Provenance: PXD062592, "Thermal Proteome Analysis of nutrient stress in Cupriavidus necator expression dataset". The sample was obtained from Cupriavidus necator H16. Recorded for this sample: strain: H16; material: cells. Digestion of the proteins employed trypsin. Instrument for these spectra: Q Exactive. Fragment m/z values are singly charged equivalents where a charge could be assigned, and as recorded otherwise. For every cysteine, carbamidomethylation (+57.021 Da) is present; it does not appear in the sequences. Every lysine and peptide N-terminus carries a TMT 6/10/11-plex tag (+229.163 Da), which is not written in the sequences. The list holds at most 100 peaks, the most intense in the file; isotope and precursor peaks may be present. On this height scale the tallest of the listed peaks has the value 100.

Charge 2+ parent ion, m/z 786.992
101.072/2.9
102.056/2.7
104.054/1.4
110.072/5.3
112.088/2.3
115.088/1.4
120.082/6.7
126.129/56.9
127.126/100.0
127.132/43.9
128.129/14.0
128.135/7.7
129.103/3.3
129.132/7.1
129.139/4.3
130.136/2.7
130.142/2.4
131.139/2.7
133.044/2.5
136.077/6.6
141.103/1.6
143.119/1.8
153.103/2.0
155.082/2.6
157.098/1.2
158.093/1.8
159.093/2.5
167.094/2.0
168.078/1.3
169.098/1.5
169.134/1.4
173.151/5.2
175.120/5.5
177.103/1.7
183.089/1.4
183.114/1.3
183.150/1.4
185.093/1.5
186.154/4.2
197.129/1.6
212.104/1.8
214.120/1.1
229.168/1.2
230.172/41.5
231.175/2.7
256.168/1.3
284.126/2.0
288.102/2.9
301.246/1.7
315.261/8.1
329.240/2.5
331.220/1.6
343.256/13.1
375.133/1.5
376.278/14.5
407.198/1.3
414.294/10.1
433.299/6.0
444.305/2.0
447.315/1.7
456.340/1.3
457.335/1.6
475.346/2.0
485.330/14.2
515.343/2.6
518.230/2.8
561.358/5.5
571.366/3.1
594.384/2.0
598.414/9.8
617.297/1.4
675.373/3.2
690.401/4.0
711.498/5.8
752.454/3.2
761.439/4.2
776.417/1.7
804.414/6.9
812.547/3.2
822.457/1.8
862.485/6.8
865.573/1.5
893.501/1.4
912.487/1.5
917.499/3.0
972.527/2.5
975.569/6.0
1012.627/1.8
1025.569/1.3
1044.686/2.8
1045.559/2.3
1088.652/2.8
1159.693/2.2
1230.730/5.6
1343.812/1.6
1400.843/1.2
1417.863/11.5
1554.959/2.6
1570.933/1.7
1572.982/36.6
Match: IAAILTAEQGK [very strong]
Modified residues: only the fixed ones; Theoretical neutral mass: 1571.9652 Da; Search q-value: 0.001; Source protein: methylmalonate-semialdehyde dehydrogenase (CoA acylating) (mmsA3, Q0K1Z2); Organism: Cupriavidus necator; Precursor neutral mass: 1571.969 Da
Fragment assignments:
376.278,y1
433.299,y2
561.358,y3
690.401,y4
761.439,y5
862.485,y6
975.569,y7
1088.652,y8
1159.693,y9
1230.730,y10
343.256,b1
414.294,b2
485.330,b3
598.414,b4
711.498,b5
812.547,b6
1012.627,b8
865.573,b7-H2O
315.261,a1
457.335,a3
1572.982,precursor
256.168,int AAI
101.072,imm(Q)
102.056,imm(E)
230.172,whole tag
126.129,tag reporter
127.126,tag reporter
127.132,tag reporter
128.129,tag reporter
128.135,tag reporter
129.132,tag reporter
129.139,tag reporter
130.136,tag reporter
130.142,tag reporter
131.139,tag reporter
231.175,whole tag isotope